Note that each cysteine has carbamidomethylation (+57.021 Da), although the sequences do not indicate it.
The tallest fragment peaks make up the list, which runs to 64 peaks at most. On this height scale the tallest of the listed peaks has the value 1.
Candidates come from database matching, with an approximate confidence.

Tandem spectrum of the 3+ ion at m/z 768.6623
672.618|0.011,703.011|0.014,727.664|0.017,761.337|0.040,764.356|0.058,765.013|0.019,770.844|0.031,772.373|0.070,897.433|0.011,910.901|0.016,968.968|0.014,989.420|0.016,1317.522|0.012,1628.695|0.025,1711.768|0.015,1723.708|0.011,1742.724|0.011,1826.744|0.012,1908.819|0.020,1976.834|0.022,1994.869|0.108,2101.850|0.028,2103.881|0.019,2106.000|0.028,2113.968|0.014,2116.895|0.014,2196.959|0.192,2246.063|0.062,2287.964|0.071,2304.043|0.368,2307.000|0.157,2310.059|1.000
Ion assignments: 1628.70: y(12), 1742.72: y(13), 2101.85: y(17)
Candidates, best first:
* TTSSANNPNLM[Dioxidation]YQDECDRR (prob. 35%)
Precursor neutral mass: 2302.965 Da

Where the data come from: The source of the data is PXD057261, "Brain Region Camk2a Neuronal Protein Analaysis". Sampled organism(s): Mus musculus. Experimental condition: extract: BONCAT-labelled protein enrichment (DBCO beads). The digestion used trypsin. Instrument of acquisition: timsTOF Pro.